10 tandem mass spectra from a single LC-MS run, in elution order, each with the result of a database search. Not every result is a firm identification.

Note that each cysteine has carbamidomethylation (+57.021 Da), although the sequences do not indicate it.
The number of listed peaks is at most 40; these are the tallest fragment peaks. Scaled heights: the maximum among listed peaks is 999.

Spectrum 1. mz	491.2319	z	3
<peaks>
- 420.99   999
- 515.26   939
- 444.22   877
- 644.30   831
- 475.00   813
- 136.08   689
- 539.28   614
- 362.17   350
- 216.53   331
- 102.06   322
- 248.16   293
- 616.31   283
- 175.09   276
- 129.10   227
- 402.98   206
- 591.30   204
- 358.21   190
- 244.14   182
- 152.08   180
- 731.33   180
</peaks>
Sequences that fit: no confident match
Measured neutral mass: 1470.674 Da

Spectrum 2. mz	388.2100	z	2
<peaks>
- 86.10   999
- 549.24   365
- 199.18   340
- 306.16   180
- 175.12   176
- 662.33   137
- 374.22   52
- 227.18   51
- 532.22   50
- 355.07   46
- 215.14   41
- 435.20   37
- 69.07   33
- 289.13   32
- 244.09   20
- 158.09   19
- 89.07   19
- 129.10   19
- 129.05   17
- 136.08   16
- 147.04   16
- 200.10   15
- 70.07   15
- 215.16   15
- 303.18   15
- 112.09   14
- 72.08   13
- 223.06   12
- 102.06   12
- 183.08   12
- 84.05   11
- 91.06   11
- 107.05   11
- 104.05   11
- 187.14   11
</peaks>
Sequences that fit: {"LIDGAMR": "65%"}
Measured neutral mass: 774.405 Da
Ions assigned:
immonium L/I 86.10
y5+ 549.24
a2+ 199.18
y2+ 306.16
y1+ 175.12
y6+ 662.33
b2+ 227.18
y5-NH3+ 532.22
y2-NH3+ 289.13
internal-DGA 244.09
y1-NH3+ 158.09
immonium R-NH3 112.09
immonium M 104.05

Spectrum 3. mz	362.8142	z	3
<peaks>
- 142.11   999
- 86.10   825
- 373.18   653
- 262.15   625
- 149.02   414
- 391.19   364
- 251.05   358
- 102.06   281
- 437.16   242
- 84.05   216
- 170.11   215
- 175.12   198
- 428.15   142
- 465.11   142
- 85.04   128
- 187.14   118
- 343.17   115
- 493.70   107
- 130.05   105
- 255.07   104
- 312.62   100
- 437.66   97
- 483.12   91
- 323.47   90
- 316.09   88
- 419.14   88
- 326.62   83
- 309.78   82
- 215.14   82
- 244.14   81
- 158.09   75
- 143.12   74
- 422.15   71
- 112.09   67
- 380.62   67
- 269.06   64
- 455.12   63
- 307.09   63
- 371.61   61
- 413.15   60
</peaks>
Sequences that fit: no confident match
Measured neutral mass: 1085.421 Da

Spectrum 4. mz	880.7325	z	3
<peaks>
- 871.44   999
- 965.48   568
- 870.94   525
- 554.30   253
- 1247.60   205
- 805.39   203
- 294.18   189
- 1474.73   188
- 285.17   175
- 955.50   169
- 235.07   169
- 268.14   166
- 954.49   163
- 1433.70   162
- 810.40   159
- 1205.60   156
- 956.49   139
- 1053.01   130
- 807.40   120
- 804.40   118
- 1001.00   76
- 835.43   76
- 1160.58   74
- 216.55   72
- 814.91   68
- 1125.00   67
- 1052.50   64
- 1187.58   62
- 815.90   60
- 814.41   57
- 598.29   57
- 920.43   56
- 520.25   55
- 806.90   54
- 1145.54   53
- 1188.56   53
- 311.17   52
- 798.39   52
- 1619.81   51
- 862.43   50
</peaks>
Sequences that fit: no confident match
Measured neutral mass: 2639.176 Da

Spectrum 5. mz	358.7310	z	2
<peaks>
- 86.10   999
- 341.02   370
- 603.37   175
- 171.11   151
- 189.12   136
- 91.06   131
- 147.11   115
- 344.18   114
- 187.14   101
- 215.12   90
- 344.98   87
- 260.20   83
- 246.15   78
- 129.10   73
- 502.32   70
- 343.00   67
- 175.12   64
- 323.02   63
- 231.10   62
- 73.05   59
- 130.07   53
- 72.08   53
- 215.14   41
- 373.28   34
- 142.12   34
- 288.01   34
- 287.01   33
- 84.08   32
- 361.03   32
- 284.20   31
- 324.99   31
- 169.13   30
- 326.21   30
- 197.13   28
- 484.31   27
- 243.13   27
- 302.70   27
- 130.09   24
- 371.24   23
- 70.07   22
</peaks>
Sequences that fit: no confident match
Measured neutral mass: 715.447 Da

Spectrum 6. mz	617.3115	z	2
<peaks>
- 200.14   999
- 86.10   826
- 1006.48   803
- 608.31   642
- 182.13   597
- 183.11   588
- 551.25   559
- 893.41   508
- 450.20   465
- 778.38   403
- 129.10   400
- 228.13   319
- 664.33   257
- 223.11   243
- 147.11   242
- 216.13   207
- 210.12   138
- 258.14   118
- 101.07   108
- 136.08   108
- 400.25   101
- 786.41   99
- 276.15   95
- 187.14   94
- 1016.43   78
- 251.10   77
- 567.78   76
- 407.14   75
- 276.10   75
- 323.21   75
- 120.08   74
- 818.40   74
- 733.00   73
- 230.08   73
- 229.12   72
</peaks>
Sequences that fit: unknown
Measured neutral mass: 1232.608 Da

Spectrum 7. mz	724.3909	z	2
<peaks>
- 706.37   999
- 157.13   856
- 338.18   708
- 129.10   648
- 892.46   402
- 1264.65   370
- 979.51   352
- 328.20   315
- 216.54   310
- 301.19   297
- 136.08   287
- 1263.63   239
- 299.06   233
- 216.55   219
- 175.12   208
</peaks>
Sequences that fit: unknown
Measured neutral mass: 1446.767 Da

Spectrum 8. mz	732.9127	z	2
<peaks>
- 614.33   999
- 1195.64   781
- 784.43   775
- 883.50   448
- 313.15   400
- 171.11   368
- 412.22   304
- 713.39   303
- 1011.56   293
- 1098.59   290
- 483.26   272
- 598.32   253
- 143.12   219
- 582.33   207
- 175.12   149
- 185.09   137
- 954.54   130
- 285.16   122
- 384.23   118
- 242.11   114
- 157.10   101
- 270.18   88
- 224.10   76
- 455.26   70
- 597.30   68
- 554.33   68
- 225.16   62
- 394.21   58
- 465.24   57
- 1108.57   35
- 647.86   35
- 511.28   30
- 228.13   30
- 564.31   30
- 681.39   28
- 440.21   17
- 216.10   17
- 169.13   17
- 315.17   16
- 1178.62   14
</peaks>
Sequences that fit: no peptide assigned
Measured neutral mass: 1463.811 Da

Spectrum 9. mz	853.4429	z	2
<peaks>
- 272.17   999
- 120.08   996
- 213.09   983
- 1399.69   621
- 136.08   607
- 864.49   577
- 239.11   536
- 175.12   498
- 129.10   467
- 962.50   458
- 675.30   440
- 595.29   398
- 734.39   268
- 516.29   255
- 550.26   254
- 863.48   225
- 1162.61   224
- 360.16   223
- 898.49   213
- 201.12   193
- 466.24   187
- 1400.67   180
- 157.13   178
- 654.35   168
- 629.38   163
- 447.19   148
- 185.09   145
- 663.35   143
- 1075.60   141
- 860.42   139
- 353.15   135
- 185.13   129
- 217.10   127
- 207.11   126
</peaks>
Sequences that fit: {"LAPDFSLDLALGQM(ox)AK": "90%"}
PTMs: oxidation on M14
Molecular formula: C76H124N18O24S
Matched intensity: 33%
Measured neutral mass: 1704.871 Da
Ions assigned:
immonium F 120.08
y1-H2O+ 129.10
y9+ 962.50
y7+ 734.39
y5+ 550.26
y11+ 1162.61
internal-PDF 360.16
y2-NH3+ 201.12
a2+ 157.13
internal-PDFS 447.19
y6+ 663.35
y10+ 1075.60
b2+ 185.13

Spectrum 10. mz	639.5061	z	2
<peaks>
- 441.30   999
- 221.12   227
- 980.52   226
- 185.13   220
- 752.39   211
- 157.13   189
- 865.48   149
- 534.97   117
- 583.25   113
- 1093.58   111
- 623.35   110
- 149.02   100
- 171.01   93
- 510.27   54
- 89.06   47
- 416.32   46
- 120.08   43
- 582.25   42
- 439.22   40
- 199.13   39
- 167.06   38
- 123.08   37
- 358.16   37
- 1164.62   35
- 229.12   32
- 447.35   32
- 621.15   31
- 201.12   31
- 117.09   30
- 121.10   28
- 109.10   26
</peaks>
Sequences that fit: unassigned
Measured neutral mass: 1276.998 Da
Several fragments fit a peptide of similar m/z: LALDIEIATYR (2+, m/z 639.36): b2+ 185.13, y4+ 510.27, y5+ 623.35, y6+ 752.39, y7+ 865.48, y9+ 1093.58, y10+ 1164.62

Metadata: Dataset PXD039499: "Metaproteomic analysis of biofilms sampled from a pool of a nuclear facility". Biofilms were scraped from the walls of a nuclear facility storage pool at four locations. Each sample was analysed once by metaproteomics to identify taxa and compare the functions of the two main genera. Sample details: organism: biofilm bacterial community (Sphingomonas, Caulobacter, Acidovorax); material: biofilm scraped from pool wall; setting: storage pool for radioactive materials in a nuclear facility. Digestion protease: trypsin. The data come from Q Exactive HF.